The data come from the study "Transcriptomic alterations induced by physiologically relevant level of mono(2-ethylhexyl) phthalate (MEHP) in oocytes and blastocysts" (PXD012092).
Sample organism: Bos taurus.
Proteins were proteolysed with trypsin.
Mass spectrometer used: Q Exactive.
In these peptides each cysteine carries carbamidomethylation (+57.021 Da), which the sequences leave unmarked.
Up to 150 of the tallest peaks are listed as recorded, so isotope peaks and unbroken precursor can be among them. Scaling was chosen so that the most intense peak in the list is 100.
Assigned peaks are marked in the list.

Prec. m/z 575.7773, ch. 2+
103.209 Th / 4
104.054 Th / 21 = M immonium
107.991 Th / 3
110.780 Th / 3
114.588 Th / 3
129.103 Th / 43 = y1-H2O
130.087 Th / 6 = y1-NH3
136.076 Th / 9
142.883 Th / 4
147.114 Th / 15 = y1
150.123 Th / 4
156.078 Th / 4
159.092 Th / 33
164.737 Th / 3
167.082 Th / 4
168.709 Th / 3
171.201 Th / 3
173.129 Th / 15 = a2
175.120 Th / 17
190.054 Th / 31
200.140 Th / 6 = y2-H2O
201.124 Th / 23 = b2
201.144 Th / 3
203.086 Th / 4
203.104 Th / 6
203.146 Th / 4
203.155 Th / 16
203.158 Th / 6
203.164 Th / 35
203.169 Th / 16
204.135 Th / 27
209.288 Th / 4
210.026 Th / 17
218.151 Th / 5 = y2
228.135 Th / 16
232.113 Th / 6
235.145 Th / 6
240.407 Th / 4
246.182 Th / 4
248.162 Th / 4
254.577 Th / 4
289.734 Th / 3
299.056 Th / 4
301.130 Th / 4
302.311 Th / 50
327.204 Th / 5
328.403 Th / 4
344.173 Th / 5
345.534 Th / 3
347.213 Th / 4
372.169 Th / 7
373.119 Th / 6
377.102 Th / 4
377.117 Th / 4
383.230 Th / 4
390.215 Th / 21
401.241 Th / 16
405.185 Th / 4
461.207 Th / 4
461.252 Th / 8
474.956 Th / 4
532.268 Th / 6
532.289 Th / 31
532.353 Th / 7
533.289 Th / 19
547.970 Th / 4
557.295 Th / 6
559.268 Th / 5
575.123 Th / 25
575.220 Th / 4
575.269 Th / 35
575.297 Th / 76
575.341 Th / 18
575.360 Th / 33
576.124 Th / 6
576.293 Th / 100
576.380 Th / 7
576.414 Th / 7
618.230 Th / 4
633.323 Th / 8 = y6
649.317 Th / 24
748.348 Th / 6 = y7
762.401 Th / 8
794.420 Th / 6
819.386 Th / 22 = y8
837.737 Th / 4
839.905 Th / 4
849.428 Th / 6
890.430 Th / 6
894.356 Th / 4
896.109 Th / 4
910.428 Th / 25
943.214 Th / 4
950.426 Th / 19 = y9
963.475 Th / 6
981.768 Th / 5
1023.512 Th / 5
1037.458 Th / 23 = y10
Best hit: LSMADSQAEAK [0.99]
Formula: C46H79N13O19S; Calculated monoisotopic mass: 1149.5336 Da; Precursor mass error: +5.6 ppm; Intensity explained: 18%; Bonds covered: 7 of 10; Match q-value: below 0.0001; Source protein: Stalled ribosome sensor GCN1 (GCN1, A0A3Q1N191); Protein's organism: Bos taurus; Precursor neutral mass: 1149.540 Da; Residues whose order the peaks leave open: S6-E9